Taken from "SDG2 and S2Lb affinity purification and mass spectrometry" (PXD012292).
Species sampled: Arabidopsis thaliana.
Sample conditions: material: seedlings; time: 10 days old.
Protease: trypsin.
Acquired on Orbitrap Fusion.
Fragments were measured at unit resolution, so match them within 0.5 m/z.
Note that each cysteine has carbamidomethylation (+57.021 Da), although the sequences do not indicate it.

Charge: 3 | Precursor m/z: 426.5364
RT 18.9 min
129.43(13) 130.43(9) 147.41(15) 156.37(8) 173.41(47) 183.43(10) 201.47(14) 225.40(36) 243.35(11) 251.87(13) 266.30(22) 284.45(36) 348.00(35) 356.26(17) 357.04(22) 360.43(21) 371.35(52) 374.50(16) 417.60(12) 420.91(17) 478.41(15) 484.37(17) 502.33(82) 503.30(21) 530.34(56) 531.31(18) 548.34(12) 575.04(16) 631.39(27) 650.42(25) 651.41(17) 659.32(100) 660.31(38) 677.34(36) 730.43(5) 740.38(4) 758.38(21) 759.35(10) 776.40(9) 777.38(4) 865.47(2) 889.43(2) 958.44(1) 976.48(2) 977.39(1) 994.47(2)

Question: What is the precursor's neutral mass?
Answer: In daltons, 1276.587, from (m/z − 1.00728) × 3.

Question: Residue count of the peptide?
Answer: 10 residues in total.

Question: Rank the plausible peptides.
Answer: EFRDEVMSHK, 99%

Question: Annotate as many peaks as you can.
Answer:
147.41  y1+
284.45  y2+
371.35  y3+
502.33  y4+
251.87  y4++
201.47  y5+++
730.43  y6+
575.04  y9++
548.34  b4+
677.34  b5+
776.40  b6+
994.47  b8+
266.30  y2-H2O+
484.37  y4-H2O+
530.34  b4-H2O+
659.32  b5-H2O+
758.38  b6-H2O+
420.91  prec-H2O+++
503.30  y4+ M+1
531.31  b4-H2O+ M+1
660.31  b5-H2O+ M+1
759.35  b6-H2O+ M+1
777.38  b6+ M+1

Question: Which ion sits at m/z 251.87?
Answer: mz=251.87; ion=y4++; description=the last 4 residues (MSHK), charge 2+

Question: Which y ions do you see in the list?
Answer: y1, y2, y3, y4, y5, y6 and y9.